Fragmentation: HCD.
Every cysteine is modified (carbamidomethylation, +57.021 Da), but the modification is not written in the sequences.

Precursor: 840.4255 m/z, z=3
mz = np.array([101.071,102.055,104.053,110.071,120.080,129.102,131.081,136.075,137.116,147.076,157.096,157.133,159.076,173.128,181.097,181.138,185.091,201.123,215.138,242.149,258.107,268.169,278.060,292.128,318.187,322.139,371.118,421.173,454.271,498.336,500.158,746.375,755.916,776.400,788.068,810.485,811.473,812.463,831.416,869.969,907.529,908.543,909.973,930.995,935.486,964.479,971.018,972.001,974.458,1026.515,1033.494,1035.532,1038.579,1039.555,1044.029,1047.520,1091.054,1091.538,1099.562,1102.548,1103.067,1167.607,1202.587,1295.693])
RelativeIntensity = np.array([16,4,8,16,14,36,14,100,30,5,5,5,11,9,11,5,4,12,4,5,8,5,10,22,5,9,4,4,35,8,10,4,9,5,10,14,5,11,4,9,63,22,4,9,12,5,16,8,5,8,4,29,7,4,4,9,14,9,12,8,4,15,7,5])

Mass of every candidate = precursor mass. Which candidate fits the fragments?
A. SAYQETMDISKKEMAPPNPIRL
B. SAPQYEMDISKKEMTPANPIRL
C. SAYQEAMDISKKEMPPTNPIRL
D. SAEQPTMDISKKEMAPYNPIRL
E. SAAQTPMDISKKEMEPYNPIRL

Choose C, SAYQEAMDISKKEMPPTNPIRL.

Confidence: 0.99
Interpreted peaks: 101.071 immonium Q, 102.055 immonium E, 104.053 immonium M, 131.081 a2, 136.075 immonium Y, 159.076 b2, 173.128 int IS-CO, 201.123 int IS, 258.107 int QE, 292.128 int YQ, 322.139 b3, 421.173 int YQE, 454.271 y8++, 498.336 y4, 755.916 y13++, 810.485 y7, 812.463 y14++, 869.969 y15++, 907.529 y8, 935.486 y16++, 971.018 y17++, 1026.515 y18-H2O++, 1035.532 y18++, 1038.579 y9, 1091.054 y19-NH3++, 1099.562 y19++, 1167.607 y10, 1295.693 y11